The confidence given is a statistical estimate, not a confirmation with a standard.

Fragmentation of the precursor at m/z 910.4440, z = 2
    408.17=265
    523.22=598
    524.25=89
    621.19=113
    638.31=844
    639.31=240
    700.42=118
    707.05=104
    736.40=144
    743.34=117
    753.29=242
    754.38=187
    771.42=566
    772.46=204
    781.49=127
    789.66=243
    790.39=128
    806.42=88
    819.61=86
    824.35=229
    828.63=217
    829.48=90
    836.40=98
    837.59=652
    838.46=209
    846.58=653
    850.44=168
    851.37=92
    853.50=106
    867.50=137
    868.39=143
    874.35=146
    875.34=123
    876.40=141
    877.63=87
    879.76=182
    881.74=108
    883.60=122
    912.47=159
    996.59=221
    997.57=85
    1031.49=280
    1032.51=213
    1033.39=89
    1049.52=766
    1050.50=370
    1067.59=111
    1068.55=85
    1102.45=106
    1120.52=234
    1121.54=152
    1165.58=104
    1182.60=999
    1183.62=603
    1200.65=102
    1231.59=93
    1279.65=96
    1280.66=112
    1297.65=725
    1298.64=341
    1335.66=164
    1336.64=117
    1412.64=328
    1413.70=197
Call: KLNESQAPKADN(deam)N(deam)FNK
Chance of being right: 95%
Elemental formula: C77H122N22O29 | Calculated mass: 1818.8748 Da | Precursor error: -0.7 ppm | Share of listed intensity explained: 77% | Bonds covered: 10 of 15 | Protein match: Immunoglobulin G-binding protein A (spa, P38507) | Position in protein: 145-160 | Organism: Staphylococcus aureus | Observed mass: 1818.873 Da | Order not shown by the fragments: L2-E4, S5-Q6, F14-K16
Matched peaks: y3 408.17, y4 523.22, y5 638.31, y6 753.29, y7 824.35, y9 1049.52, y10 1120.52, y12 1335.66, y15++ 846.58, b6 700.42, b7 771.42, b8 868.39, b9 996.59, b10 1067.59, b11 1182.60, b12 1297.65, b13 1412.64, y9-H2O 1031.49, y11-NH3 1231.59, b8-H2O 850.44, b11-NH3 1165.58, b12-H2O 1279.65, b12-NH3 1280.66, a7 743.34, b15++ or y15-H2O++ 837.59, y4 isotope 524.25, y5 isotope 639.31, b7 isotope 772.46, b8-H2O isotope 851.37, b9 isotope 997.57, y9-H2O isotope 1032.51, y9 isotope 1050.50, b10 isotope 1068.55, y10 isotope 1121.54, b11 isotope 1183.62, b12 isotope 1298.64, y12 isotope 1336.64, b13 isotope 1413.70

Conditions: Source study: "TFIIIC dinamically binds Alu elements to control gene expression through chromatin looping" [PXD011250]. In terms of species, the sample is from Homo sapiens. Conditions of this sample: extract: chromatin immunoprecipitation, on-bead tryptic digest. Protease for the digest: trypsin. Instrument: LTQ Orbitrap Velos; fragmentation: CID. Fragment tolerance: 0.5 m/z.